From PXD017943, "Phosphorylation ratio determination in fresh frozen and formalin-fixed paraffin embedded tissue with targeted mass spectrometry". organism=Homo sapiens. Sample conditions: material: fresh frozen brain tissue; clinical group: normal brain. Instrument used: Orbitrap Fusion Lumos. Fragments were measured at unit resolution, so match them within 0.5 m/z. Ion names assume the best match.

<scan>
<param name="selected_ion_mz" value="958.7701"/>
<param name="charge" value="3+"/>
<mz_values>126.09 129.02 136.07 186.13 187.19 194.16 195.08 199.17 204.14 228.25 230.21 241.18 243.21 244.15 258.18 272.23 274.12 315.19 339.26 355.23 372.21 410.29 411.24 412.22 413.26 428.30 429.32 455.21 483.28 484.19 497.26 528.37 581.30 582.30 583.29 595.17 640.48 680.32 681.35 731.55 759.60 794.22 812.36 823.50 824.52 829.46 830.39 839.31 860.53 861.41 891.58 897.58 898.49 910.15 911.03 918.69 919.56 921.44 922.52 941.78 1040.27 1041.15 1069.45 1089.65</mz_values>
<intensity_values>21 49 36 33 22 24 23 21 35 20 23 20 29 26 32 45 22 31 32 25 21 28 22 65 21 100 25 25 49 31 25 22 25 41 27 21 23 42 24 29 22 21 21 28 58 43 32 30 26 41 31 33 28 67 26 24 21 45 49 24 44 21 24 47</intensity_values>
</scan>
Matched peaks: no assignments
Assignment: unknown